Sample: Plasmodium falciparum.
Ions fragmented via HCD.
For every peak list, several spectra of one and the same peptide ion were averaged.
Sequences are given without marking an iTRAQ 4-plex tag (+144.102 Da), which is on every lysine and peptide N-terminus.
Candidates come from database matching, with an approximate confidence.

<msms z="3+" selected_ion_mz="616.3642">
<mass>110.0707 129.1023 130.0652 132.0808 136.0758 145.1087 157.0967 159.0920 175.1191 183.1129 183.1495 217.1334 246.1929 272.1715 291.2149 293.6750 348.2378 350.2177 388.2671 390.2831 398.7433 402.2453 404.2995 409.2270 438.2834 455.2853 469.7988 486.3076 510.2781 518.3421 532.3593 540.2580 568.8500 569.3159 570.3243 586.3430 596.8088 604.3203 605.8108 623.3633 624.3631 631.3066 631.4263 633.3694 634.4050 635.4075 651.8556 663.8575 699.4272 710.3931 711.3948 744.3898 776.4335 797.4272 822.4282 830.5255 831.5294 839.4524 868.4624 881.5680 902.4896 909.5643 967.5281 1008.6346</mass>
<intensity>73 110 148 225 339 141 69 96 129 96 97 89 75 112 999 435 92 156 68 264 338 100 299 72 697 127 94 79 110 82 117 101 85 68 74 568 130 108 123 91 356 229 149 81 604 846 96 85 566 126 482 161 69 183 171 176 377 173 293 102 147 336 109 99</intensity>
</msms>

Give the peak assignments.
y1 +K: 291.2149
y2 +F: 438.2834
y3 +W: 624.3631
y4 +S: 711.3948
y5 +Q: 839.4524
b4: 586.3430
b4 2+: 293.6750
b5 +I: 699.4272
b5 2+: 350.2177
b6 2+ +P: 398.7433
b7 +L: 909.5643
b7 2+: 455.2853
b8 +V: 1008.6346
b9 2+ +Q: 568.8500
y5-NH3: 822.4282
b4-NH3: 569.3159
a7: 881.5680
W immonium: 159.0920
whole tag: 145.1087

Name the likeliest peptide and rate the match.
RGIDIPLVQSWFK 0.99

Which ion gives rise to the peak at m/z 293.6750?
m/z 293.6750 is labelled b4 2+, which refers to the first 4 residues (RGID), charge 2+.

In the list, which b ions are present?
b4, b5, b6, b7, b8 and b9.